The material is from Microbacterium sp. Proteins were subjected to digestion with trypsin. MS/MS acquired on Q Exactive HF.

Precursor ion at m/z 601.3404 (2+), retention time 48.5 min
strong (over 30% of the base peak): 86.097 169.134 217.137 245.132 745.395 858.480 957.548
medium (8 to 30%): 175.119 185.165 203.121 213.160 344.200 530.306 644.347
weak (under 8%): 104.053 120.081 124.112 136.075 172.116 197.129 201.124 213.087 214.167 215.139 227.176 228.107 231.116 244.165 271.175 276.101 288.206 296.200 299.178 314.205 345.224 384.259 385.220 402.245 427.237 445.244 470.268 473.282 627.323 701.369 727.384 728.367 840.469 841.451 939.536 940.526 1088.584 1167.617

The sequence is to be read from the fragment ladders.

The precursor, m/z 601.3404 with charge state 2+, has neutral mass 1200.666 Da.

y fragments, read from the C-terminus, starting with one water and one proton (19.018):
y1 175.119: +156.101 = R
y2 288.206: +113.087 = L/I
y3 345.224: +57.018 = G
y4 402.245: +57.021 = G
y5 473.282: +71.037 = A
y6 530.306: +57.024 = G
y7 644.347: +114.041 = N
y8 745.395: +101.048 = T
y9 858.480: +113.085 = L/I
y10 957.548: +99.068 = V
y11 1088.584: +131.036 = M
End of the y ladder to MH+: 113.09 = L/I

b ions read from the N-terminal end; the starting point is a proton (1.007):
b2 245.132: +244.125 = a gap that fits F + P, or L/I + M (order open)
b3 344.200: +99.068 = V

Match: IMVLTNGAGGIR, calculated mass 1200.665 Da. The steps do not tell L from I, so the letters chosen there are not shown by the ladders.

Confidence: 0.99
Ion assignments: 175.119 -> y1; 288.206 -> y2; 345.224 -> y3; 402.245 -> y4; 473.282 -> y5; 530.306 -> y6; 644.347 -> y7; 745.395 -> y8; 858.480 -> y9; 957.548 -> y10; 1088.584 -> y11; 245.132 -> b2; 344.200 -> b3; 271.175 -> y2-17; 385.220 -> y4-17; 627.323 -> y7-17; 727.384 -> y8-18; 728.367 -> y8-17; 840.469 -> y9-18; 841.451 -> y9-17; 939.536 -> y10-18; 940.526 -> y10-17; 470.268 -> y10-18^2; 217.137 -> a2; 185.165 -> internal VL-28; 197.129 -> internal LT-18; 203.121 -> internal MV-28; 213.160 -> internal VL; 215.139 -> internal LT; 231.116 -> internal MV; 314.205 -> internal VLT; 86.097 -> Imm-L/I; 104.053 -> Imm-M